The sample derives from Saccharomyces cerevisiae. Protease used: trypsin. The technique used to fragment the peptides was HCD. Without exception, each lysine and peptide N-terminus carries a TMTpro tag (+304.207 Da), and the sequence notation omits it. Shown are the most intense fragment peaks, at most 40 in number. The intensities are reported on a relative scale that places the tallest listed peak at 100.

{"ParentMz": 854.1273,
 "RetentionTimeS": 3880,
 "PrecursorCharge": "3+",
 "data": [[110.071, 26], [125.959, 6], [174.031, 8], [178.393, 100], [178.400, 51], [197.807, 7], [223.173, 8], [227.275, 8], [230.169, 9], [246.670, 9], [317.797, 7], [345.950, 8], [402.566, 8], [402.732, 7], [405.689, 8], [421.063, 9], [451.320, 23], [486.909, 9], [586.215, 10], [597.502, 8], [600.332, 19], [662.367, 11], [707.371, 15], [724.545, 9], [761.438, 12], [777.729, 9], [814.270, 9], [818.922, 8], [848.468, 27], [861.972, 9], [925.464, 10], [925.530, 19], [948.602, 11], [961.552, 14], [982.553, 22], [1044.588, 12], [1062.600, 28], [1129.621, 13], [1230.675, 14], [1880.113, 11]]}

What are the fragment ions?
b7 (1062.600) | b5 (848.468) | Imm-H (110.071) | y1 (451.320) | y6 (982.553) | b8++ (600.332) | y5 (925.530) | b10-H2O++ (707.371) | b6 (961.552) | y8 (1230.675) | y7 (1129.621) | b7-H2O (1044.588) | b4 (761.438) | b3 (662.367)

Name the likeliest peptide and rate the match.
LEDVSITHMTFGPEFTK
How sure: 99%

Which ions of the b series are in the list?
b3, b4, b5, b6, b7 and b8.

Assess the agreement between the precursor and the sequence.
The m/z calculates to 854.1253, so the error is +2.4 ppm.

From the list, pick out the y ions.
y1, y5, y6, y7 and y8.

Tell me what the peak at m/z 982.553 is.
m/z 982.553 is assigned as y6, that is, the last 6 residues (GPEFTK), charge 1+.